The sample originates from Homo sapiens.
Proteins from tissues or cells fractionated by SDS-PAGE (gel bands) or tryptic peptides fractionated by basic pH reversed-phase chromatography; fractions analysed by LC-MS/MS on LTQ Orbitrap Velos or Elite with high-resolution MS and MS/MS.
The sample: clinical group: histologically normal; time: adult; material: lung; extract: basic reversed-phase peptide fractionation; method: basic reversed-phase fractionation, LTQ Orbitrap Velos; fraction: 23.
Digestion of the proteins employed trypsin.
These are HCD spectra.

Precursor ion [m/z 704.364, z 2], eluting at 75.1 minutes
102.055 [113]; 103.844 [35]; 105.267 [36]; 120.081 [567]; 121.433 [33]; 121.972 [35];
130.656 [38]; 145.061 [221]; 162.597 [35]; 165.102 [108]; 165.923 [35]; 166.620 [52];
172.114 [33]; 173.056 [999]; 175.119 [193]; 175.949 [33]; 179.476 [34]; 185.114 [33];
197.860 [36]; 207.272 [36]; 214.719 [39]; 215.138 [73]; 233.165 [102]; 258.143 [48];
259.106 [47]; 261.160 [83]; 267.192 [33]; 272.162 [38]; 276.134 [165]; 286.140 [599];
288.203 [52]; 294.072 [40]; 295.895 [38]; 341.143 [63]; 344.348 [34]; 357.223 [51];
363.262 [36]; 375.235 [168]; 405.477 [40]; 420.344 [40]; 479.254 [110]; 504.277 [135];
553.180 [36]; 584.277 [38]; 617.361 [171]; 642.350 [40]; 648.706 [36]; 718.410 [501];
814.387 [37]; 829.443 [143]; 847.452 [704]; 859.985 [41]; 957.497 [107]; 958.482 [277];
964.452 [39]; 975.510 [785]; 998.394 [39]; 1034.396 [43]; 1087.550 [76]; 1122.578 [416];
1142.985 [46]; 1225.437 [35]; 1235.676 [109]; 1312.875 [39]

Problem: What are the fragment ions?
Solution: 175.119 [y1], 288.203 [y2], 375.235 [y3], 504.277 [y4], 617.361 [y5], 718.410 [y6], 847.452 [y7], 975.510 [y8], 1122.578 [y9], 173.056 [b1], 286.140 [b2], 357.223 [y3-18], 829.443 [y7-18], 957.497 [y8-18], 958.482 [y8-17], 479.254 [y8-18^2+], 145.061 [a1], 258.143 [a2], 215.138 [internal TL], 233.165 [internal LF-28], 261.160 [internal LF], 276.134 [internal FQ], 102.055 [immonium E], 120.081 [immonium F]

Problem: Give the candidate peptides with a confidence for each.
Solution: (+43.01)-ELFQETLESLR (confident)